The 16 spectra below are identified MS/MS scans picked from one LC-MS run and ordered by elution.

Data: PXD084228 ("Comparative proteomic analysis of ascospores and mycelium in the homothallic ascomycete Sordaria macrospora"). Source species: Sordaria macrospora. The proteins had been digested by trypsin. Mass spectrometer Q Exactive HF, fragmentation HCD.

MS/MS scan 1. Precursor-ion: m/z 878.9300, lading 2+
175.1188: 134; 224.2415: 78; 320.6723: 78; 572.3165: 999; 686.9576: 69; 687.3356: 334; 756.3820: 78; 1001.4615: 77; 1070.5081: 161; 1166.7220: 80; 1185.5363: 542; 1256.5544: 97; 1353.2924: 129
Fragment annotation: 175.1188 = y1 | 572.3165 = y6 | 687.3356 = y7 | 756.3820 = b6 | 1001.4615 = y10 | 1070.5081 = b9 | 1185.5363 = b10 | 1256.5544 = b11
Best hit: RVEELEAQDDAPAASR
Certainty: 0.90
Chemical formula: C71H117N23O29 | Error: +3.8 ppm | Matched intensity: 85% | Species: Sordaria macrospora

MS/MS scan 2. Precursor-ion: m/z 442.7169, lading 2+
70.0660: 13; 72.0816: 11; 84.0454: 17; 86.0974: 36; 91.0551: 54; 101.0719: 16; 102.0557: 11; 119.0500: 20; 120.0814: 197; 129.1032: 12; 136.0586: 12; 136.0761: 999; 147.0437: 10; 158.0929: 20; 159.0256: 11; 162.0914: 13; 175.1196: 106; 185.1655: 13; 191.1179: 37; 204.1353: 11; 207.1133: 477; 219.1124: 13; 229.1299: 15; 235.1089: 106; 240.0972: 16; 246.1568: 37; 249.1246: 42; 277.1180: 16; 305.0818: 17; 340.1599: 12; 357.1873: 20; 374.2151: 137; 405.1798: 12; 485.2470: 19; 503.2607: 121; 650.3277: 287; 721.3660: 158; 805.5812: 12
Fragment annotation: 84.0454 = imm. E-H2O | 101.0719 = imm. Q | 102.0557 = imm. E | 120.0814 = imm. F | 136.0761 = imm. Y | 158.0929 = y1-NH3 | 175.1196 = y1 | 191.1179 = AF-CO internal | 207.1133 = a2 | 219.1124 = AF internal | 229.1299 = y2-NH3 | 235.1089 = b2 | 246.1568 = y2 | 249.1246 = FE-CO internal | 277.1180 = FE internal | 357.1873 = y3-NH3 | 374.2151 = y3 | 405.1798 = FEQ internal | 485.2470 = y4-H2O | 503.2607 = y4 | 650.3277 = y5 | 721.3660 = y6
Best hit: YAFEQAR
Certainty: 0.99
Chemical formula: C40H57N11O12 | Error: +0.5 ppm | Matched intensity: 91% | Species: Sordaria macrospora

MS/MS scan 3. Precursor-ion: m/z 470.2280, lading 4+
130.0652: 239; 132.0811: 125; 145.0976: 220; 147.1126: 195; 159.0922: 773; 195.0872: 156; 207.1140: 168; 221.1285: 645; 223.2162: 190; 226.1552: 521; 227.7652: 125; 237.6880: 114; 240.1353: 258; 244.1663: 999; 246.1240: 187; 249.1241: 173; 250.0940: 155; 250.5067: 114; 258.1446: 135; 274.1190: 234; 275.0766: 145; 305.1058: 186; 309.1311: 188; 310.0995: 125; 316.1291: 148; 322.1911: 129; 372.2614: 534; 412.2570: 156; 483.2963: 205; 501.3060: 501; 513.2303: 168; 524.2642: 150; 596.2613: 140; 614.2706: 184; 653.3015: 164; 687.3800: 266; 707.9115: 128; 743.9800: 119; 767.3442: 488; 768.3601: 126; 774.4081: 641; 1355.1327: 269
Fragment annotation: 147.1126 = y1 | 159.0922 = imm. W | 195.0872 = GH internal | 221.1285 = TF-CO internal | 226.1552 = y2-H2O | 240.1353 = EK-H2O internal | 244.1663 = y2 | 246.1240 = SW-CO internal | 249.1241 = TF internal | 258.1446 = EK internal | 274.1190 = SW internal | 309.1311 = b3 | 316.1291 = WE internal | 372.2614 = y3 | 483.2963 = y4-H2O | 501.3060 = y4 | 513.2303 = b5 | 596.2613 = b11++ | 614.2706 = b6 | 687.3800 = y5 | 774.4081 = y6
Best hit: NGHFGTNQTFSWEKPK
Certainty: 0.99
Chemical formula: C85H120N24O25 | Error: -1.5 ppm | Matched intensity: 67% | Species: Sordaria macrospora

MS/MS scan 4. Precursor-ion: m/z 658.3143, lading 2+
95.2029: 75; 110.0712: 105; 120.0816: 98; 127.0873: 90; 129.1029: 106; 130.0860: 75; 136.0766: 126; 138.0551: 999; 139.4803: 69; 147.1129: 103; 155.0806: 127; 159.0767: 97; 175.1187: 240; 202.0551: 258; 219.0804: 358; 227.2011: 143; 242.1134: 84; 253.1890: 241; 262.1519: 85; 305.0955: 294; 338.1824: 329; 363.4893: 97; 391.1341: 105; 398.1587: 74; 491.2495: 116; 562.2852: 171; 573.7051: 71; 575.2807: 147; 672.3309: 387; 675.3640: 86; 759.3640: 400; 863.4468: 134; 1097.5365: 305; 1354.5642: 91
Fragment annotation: 120.0816 = imm. F | 129.1029 = y1-H2O | 130.0860 = y1-NH3 | 147.1129 = y1 | 155.0806 = b2-CH4SO | 219.0804 = b2 | 242.1134 = b3-CH4SO | 338.1824 = y6++ | 491.2495 = y4 | 562.2852 = y5 | 675.3640 = y6 | 863.4468 = y8 | 1097.5365 = y10
Best hit: AM(+15.99)SFSTIANETK
Certainty: 0.99
Chemical formula: C55H90N14O21S | Error: +1.1 ppm | Matched intensity: 33% | Species: Sordaria macrospora

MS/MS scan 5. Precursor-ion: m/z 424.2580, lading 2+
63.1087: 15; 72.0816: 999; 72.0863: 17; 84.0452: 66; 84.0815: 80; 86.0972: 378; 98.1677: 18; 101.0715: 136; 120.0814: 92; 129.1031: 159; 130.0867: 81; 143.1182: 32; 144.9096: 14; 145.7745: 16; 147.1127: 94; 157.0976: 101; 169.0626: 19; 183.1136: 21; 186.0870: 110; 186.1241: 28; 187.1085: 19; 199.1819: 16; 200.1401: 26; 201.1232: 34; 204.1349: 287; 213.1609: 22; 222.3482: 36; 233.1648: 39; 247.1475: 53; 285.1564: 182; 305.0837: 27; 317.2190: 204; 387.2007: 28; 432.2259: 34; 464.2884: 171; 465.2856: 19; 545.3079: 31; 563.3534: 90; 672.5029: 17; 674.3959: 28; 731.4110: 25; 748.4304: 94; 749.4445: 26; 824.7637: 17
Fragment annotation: 72.0816 = imm. V | 84.0452 = imm. Q-NH3 | 84.0815 = imm. K-NH3 | 86.0972 = imm. L/I | 101.0715 = imm. Q | 120.0814 = imm. F | 129.1031 = a2 | 130.0867 = y1-NH3 | 147.1127 = y1 | 157.0976 = b2 | 186.0870 = GQ internal | 186.1241 = y2-H2O | 187.1085 = y2-NH3 | 204.1349 = y2 | 285.1564 = b3 | 317.2190 = y3 | 432.2259 = GQVF internal | 464.2884 = y4 | 563.3534 = y5 | 731.4110 = y7-NH3 | 748.4304 = y7
Best hit: VGQVFLGK
Certainty: 0.99
Chemical formula: C40H66N10O10 | Error: +6.0 ppm | Matched intensity: 86% | Species: Sordaria macrospora

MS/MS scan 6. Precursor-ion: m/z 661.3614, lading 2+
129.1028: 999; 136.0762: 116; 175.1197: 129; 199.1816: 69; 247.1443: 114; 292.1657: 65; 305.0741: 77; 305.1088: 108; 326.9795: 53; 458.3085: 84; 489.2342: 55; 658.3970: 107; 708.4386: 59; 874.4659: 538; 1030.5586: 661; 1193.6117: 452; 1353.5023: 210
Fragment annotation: 136.0762 = imm. Y | 175.1197 = y1 | 292.1657 = b2 | 458.3085 = y4 | 658.3970 = y6 | 874.4659 = y8 | 1030.5586 = y10 | 1193.6117 = y11
Best hit: KYGVSEAEVALR
Certainty: 0.99
Chemical formula: C58H96N16O19 | Error: +3.4 ppm | Matched intensity: 55% | Species: Sordaria macrospora

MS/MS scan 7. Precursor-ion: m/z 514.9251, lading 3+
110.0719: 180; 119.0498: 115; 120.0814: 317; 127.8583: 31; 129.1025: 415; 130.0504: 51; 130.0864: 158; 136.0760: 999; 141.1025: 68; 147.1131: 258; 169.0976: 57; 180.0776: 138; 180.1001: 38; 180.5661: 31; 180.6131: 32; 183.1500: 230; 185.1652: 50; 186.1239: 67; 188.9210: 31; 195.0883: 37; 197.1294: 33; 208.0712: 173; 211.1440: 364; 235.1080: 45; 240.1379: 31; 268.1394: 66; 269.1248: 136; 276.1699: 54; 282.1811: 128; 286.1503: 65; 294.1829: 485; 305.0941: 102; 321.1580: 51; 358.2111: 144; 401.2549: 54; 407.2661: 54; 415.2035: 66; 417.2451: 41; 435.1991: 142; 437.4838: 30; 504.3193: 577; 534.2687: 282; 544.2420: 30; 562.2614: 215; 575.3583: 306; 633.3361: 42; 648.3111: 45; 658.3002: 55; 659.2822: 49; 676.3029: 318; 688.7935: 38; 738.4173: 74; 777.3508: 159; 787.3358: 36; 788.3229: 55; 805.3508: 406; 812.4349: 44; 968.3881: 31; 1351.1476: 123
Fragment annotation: 120.0814 = imm. F | 129.1025 = y1-H2O | 130.0864 = y1-NH3 | 136.0760 = imm. Y | 141.1025 = AP-CO internal | 147.1131 = y1 | 169.0976 = AP internal | 183.1500 = PL-CO internal | 211.1440 = PL internal | 235.1080 = YA internal | 268.1394 = b2-H2O | 269.1248 = b2-NH3 | 276.1699 = y2-H2O | 282.1811 = APL internal | 286.1503 = b2 | 294.1829 = y2 | 358.2111 = PLF internal | 407.2661 = y3 | 415.2035 = b3-H2O | 504.3193 = y4 | 534.2687 = a4 | 544.2420 = b4-H2O | 562.2614 = b4 | 575.3583 = y5 | 648.3111 = a5 | 658.3002 = b5-H2O | 659.2822 = b5-NH3 | 676.3029 = b5 | 738.4173 = y6 | 777.3508 = a6 | 787.3358 = b6-H2O | 788.3229 = b6-NH3 | 805.3508 = b6
Best hit: ERFENEYAPLFK
Certainty: 0.99
Chemical formula: C72H103N17O21 | Error: +1.3 ppm | Matched intensity: 79% | Species: Sordaria macrospora

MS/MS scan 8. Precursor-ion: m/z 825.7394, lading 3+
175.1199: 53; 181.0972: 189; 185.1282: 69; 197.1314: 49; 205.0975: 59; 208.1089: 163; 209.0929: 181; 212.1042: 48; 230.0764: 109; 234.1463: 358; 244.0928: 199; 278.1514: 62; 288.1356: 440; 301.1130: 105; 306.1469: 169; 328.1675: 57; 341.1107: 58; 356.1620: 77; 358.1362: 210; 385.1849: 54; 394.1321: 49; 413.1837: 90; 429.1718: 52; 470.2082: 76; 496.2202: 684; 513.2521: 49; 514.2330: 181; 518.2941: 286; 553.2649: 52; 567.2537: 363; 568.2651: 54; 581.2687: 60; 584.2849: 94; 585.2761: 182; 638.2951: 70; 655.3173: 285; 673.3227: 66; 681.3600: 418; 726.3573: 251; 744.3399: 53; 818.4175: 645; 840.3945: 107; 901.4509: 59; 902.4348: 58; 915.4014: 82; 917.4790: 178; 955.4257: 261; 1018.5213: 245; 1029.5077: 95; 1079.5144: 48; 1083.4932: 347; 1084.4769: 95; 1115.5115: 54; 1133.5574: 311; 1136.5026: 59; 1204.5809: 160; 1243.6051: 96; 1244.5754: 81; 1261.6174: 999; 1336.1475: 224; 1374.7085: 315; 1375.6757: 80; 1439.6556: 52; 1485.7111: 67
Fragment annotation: 205.0975 = FG internal | 208.1089 = b2-H2O | 209.0929 = b2-NH3 | 230.0764 = ND internal | 234.1463 = y2 | 244.0928 = DQ internal | 288.1356 = FGT-H2O internal | 301.1130 = AND internal | 306.1469 = FGT internal | 356.1620 = b3-NH3 | 358.1362 = NDQ internal | 413.1837 = b4-NH3 | 429.1718 = ANDQ internal | 513.2521 = b5-H2O | 514.2330 = b5-NH3 | 518.2941 = y5 | 584.2849 = b6-H2O | 585.2761 = b6-NH3 | 655.3173 = b7-H2O | 673.3227 = b7 | 681.3600 = y6 | 726.3573 = b8-H2O | 818.4175 = y7 | 840.3945 = b9-H2O | 917.4790 = y8 | 955.4257 = b10-H2O | 1018.5213 = y9 | 1083.4932 = b11-H2O | 1084.4769 = b11-NH3 | 1133.5574 = y10 | 1204.5809 = y11 | 1243.6051 = y12-H2O | 1244.5754 = y12-NH3 | 1261.6174 = y12 | 1374.7085 = y13 | 1439.6556 = b15-H2O | 1485.7111 = y14-NH3
Best hit: QPFGTAAANDQLGADTVHYGNLSK
Certainty: 0.90
Chemical formula: C107H163N31O37 | Error: +5.6 ppm | Matched intensity: 74% | Species: Sordaria macrospora

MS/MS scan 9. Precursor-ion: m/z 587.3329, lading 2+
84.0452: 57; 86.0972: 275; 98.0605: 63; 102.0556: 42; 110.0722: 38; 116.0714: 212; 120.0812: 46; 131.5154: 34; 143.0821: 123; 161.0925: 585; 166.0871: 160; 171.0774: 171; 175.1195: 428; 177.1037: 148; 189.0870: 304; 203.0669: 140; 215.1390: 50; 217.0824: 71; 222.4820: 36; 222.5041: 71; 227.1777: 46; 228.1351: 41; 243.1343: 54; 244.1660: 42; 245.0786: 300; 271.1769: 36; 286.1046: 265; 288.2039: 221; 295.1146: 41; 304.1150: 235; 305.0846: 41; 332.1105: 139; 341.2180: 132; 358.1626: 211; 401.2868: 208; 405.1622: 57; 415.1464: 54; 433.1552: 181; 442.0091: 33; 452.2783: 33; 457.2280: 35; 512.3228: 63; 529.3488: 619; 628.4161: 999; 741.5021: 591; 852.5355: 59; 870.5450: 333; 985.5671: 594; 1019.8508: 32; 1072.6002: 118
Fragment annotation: 84.0452 = imm. E-H2O | 86.0972 = imm. L/I | 102.0556 = imm. E | 161.0925 = a2 | 171.0774 = b2-H2O | 175.1195 = y1 | 189.0870 = b2 | 203.0669 = SD internal | 215.1390 = EL-CO internal | 217.0824 = DE-CO internal | 227.1777 = II internal | 228.1351 = VQ internal | 243.1343 = EL internal | 245.0786 = DE internal | 271.1769 = y2-NH3 | 286.1046 = b3-H2O | 288.2039 = y2 | 304.1150 = b3 | 332.1105 = SDE internal | 341.2180 = LVQ internal | 358.1626 = DEL internal | 401.2868 = y3 | 405.1622 = a4 | 415.1464 = b4-H2O | 433.1552 = b4 | 457.2280 = DELV internal | 512.3228 = y4-NH3 | 529.3488 = y4 | 628.4161 = y5 | 741.5021 = y6 | 852.5355 = y7-H2O | 870.5450 = y7 | 985.5671 = y8 | 1072.6002 = y9
Best hit: TSDELVQIIR
Certainty: 0.99
Chemical formula: C50H88N14O18 | Error: +9.5 ppm | Matched intensity: 87% | Species: Sordaria macrospora

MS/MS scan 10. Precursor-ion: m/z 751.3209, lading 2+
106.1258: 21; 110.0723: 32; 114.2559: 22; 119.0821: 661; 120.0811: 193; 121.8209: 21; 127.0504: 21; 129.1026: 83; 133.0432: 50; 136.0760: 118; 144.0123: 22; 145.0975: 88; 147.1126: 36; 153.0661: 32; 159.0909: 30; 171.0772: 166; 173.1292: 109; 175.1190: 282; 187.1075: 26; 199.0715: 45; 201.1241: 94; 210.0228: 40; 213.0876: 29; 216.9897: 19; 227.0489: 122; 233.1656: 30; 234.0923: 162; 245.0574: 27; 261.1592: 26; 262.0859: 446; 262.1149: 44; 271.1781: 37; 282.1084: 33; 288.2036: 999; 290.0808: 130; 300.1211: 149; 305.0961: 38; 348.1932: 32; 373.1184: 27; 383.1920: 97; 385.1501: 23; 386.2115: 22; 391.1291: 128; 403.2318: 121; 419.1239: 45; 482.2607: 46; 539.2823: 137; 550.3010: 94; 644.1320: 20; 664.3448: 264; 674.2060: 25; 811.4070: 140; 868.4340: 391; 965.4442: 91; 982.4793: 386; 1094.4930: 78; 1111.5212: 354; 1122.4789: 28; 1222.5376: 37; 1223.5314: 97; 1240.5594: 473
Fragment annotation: 120.0811 = imm. F | 133.0432 = imm. C(cam) | 175.1190 = y1 | 234.0923 = a2 | 262.0859 = b2 | 271.1781 = y2-NH3 | 288.2036 = y2 | 290.0808 = C(+57.02)E internal | 373.1184 = b3-H2O | 391.1291 = b3 | 403.2318 = y3 | 419.1239 = C(+57.02)EE internal | 550.3010 = y4 | 664.3448 = y5 | 674.2060 = b6-NH3 | 811.4070 = y6 | 868.4340 = y7 | 965.4442 = y8-NH3 | 982.4793 = y8 | 1094.4930 = y9-NH3 | 1111.5212 = y9 | 1222.5376 = y10-H2O | 1223.5314 = y10-NH3 | 1240.5594 = y10
Best hit: TC(+57.02)EENGFNFDLR
Certainty: 0.99
Chemical formula: C63H92N18O23S | Error: -2.1 ppm | Matched intensity: 66% | Species: Sordaria macrospora

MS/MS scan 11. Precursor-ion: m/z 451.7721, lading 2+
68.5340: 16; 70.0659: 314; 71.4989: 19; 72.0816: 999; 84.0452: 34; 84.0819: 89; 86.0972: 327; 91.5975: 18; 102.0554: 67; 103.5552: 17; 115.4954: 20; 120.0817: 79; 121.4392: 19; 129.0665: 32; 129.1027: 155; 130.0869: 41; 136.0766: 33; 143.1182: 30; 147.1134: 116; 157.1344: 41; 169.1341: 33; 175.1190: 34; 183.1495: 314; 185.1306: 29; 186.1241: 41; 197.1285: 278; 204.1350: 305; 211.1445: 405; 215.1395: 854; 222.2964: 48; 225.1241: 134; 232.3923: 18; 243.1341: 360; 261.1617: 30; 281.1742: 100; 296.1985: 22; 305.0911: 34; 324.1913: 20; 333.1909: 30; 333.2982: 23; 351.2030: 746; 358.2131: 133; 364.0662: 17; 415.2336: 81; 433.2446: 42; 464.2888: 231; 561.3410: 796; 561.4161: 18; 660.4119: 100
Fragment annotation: 70.0659 = imm. P | 72.0816 = imm. V | 84.0452 = imm. E-H2O | 84.0819 = imm. K-NH3 | 86.0972 = imm. L/I | 102.0554 = a1 | 120.0817 = imm. F | 129.1027 = y1-H2O | 130.0869 = y1-NH3 | 147.1134 = y1 | 169.1341 = VP-CO internal | 183.1495 = PL-CO internal | 186.1241 = y2-H2O | 197.1285 = VP internal | 204.1350 = y2 | 211.1445 = PL internal | 215.1395 = a2 | 225.1241 = b2-H2O | 243.1341 = b2 | 261.1617 = LF internal | 281.1742 = y5++ | 324.1913 = b3-H2O | 333.1909 = y3-H2O | 351.2030 = y3 | 358.2131 = PLF internal | 415.2336 = PLFG internal | 464.2888 = y4 | 561.3410 = y5 | 660.4119 = y6
Best hit: ELVPLFGK
Certainty: 0.99
Chemical formula: C44H71N9O11 | Error: +2.6 ppm | Matched intensity: 93% | Species: Sordaria macrospora

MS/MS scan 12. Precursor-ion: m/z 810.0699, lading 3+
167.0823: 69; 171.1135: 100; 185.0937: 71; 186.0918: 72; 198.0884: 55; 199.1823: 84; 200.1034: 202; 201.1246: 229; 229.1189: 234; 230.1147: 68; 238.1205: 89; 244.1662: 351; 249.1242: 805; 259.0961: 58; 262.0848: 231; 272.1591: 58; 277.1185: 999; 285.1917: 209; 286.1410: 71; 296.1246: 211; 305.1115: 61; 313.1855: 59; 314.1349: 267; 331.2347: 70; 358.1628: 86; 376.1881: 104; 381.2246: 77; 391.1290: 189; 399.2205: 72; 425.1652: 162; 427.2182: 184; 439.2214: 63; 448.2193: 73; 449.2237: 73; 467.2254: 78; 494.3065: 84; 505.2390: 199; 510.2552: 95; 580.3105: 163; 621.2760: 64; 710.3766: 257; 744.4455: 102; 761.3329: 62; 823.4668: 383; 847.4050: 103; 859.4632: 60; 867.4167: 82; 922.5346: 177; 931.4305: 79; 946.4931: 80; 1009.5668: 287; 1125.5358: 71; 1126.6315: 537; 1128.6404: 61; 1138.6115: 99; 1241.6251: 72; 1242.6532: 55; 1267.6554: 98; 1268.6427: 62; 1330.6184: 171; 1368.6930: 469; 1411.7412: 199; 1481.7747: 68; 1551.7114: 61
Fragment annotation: 167.0823 = PS-H2O internal | 185.0937 = PS internal | 201.1246 = LS internal | 229.1189 = EV internal | 244.1662 = y2 | 249.1242 = a2 | 277.1185 = b2 | 296.1246 = EPS-H2O internal | 314.1349 = EPS internal | 358.1628 = EVE internal | 376.1881 = b3 | 381.2246 = y3 | 427.2182 = PSEI internal | 467.2254 = SELH internal | 494.3065 = y4 | 710.3766 = y6 | 823.4668 = y7 | 922.5346 = y8 | 1009.5668 = y9 | 1138.6115 = y10 | 1267.6554 = y11 | 1368.6930 = y12 | 1481.7747 = y13
Best hit: FEVEEPSEITEESVLSELHPK
Certainty: 0.99
Chemical formula: C107H166N24O40 | Error: +7.6 ppm | Matched intensity: 56% | Species: Sordaria macrospora

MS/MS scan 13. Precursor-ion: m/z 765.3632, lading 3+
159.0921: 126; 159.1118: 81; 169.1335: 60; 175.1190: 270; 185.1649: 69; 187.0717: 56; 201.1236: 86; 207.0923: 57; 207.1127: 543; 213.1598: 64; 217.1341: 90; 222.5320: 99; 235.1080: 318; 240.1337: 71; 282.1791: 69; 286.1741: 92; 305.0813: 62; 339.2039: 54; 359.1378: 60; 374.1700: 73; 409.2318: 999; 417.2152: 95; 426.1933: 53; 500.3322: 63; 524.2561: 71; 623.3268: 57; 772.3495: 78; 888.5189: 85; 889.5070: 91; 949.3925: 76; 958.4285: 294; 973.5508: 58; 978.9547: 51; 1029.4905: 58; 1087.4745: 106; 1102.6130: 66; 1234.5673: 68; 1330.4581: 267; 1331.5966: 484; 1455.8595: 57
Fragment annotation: 175.1190 = y1 | 185.1649 = VL-CO internal | 187.0717 = EG internal | 201.1236 = IS internal | 207.1127 = a2 | 213.1598 = VL internal | 235.1080 = b2 | 286.1741 = SVV internal | 374.1700 = PFE internal | 409.2318 = y3 | 417.2152 = b4-H2O | 524.2561 = y4 | 623.3268 = y5 | 958.4285 = y8 | 1087.4745 = y9 | 1234.5673 = y10 | 1331.5966 = y11
Best hit: AYISVVLGC(+57.02)PFEGYDVDPHR
Certainty: 0.90
Chemical formula: C104H152N26O31S | Error: -7.0 ppm | Matched intensity: 67% | Species: Sordaria macrospora

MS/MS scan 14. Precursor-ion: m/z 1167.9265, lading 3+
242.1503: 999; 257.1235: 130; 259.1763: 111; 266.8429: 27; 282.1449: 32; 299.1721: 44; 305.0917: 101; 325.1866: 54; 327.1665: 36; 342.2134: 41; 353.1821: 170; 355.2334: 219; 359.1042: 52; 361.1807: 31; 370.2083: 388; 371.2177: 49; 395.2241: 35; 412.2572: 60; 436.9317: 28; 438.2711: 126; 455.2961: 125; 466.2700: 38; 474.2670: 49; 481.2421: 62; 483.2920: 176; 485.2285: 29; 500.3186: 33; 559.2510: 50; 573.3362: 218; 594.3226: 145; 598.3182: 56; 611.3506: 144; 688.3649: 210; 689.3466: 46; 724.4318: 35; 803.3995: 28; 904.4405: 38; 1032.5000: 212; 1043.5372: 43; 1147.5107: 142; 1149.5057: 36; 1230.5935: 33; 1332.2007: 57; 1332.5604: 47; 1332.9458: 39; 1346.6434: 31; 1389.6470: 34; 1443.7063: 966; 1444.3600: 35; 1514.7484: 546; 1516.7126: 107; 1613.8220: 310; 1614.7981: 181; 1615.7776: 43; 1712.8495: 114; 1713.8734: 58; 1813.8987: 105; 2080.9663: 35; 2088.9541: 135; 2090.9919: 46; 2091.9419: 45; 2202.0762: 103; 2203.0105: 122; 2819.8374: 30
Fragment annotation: 242.1503 = b2 | 257.1235 = GAQ internal | 299.1721 = QLG internal | 355.2334 = b3 | 361.1807 = y3 | 370.2083 = QLGA internal | 395.2241 = b4-NH3 | 412.2572 = b4 | 455.2961 = a5 | 466.2700 = b5-NH3 | 474.2670 = y4 | 483.2920 = b5 | 573.3362 = y5 | 594.3226 = b6-NH3 | 611.3506 = b6 | 688.3649 = y6 | 724.4318 = b7 | 803.3995 = y7 | 904.4405 = y8 | 1032.5000 = y9 | 1043.5372 = b10 | 1147.5107 = y10 | 1346.6434 = y12 | 1389.6470 = y26++ | 1443.7063 = y13 | 1514.7484 = y14 | 1613.8220 = y15 | 1712.8495 = y16 | 1813.8987 = y17 | 2088.9541 = y19 | 2202.0762 = y20
Best hit: IQLGAQIDGFGSIIC(+57.02)DTVVAPAKDQTDDVIEGR
Certainty: 0.99
Chemical formula: C150H245N41O53S | Error: +3.4 ppm | Matched intensity: 74% | Species: Sordaria macrospora

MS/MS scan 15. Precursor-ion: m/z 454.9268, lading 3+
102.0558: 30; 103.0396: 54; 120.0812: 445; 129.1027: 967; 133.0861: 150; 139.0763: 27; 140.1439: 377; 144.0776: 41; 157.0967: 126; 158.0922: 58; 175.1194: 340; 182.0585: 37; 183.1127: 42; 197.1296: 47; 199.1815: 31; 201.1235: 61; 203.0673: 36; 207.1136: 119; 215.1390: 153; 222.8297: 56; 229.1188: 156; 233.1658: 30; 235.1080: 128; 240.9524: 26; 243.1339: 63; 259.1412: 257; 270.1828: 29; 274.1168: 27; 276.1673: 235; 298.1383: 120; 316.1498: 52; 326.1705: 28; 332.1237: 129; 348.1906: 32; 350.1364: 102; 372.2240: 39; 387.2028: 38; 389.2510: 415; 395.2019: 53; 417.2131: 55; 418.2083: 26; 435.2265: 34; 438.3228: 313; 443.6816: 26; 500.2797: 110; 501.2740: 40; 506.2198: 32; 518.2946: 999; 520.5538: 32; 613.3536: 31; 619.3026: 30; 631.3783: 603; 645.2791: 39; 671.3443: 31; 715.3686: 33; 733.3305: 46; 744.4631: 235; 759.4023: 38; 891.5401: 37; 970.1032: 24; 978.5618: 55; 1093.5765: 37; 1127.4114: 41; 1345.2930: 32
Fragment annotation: 102.0558 = imm. E | 120.0812 = imm. F | 129.1027 = a2 | 157.0967 = b2 | 158.0922 = y1-NH3 | 175.1194 = y1 | 197.1296 = IT-H2O internal | 201.1235 = LD-CO internal | 203.0673 = DS internal | 207.1136 = SF-CO internal | 215.1390 = IT internal | 229.1188 = LD internal | 235.1080 = SF internal | 243.1339 = IE internal | 259.1412 = y2-NH3 | 270.1828 = b3 | 276.1673 = y2 | 298.1383 = LDS-H2O internal | 316.1498 = LDS internal | 332.1237 = DSF-H2O internal | 348.1906 = SFL internal | 350.1364 = DSF internal | 372.2240 = y3-NH3 | 389.2510 = y3 | 500.2797 = y4-H2O | 518.2946 = y4 | 631.3783 = y5 | 744.4631 = y6 | 891.5401 = y7 | 978.5618 = y8
Best hit: GVLDSFLIEITR
Certainty: 0.99
Chemical formula: C62H103N15O19 | Error: +2.3 ppm | Matched intensity: 76% | Species: Sordaria macrospora

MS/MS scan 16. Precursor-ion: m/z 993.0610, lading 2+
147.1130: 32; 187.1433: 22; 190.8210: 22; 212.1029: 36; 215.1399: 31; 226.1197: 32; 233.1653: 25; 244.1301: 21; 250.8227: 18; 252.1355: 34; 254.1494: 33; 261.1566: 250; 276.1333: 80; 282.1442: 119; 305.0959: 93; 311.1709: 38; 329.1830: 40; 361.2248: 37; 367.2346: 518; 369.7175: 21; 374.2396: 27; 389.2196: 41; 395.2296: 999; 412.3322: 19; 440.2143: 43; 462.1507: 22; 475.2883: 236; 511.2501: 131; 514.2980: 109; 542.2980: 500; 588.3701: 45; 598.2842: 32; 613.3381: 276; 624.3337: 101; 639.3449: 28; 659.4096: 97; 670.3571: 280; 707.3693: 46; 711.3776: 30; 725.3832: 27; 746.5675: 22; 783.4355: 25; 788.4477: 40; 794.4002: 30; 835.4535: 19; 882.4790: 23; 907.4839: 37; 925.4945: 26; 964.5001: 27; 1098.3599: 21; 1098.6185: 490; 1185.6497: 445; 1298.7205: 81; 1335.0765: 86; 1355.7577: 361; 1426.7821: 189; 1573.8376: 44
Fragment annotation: 147.1130 = y1 | 187.1433 = IT-CO internal | 212.1029 = PN internal | 215.1399 = IT internal | 244.1301 = y2-NH3 | 261.1566 = y2 | 276.1333 = FAG internal | 282.1442 = b3-NH3 | 311.1709 = PNV internal | 329.1830 = TIN internal | 374.2396 = y3 | 389.2196 = IFAG internal | 395.2296 = b4-NH3 | 440.2143 = PNVE internal | 475.2883 = y4 | 511.2501 = PNVEA internal | 542.2980 = b5-NH3 | 588.3701 = y5 | 613.3381 = b6-NH3 | 624.3337 = PNVEAI internal | 659.4096 = y6 | 670.3571 = b7-NH3 | 783.4355 = b8-NH3 | 788.4477 = y7 | 835.4535 = y16-NH3++ | 1098.6185 = y10 | 1185.6497 = y11 | 1298.7205 = y12 | 1355.7577 = y13 | 1426.7821 = y14
Best hit: QAVIFAGLSPNVEAITINK
Certainty: 0.99
Chemical formula: C90H149N23O27 | Error: +4.1 ppm | Matched intensity: 78% | Species: Sordaria macrospora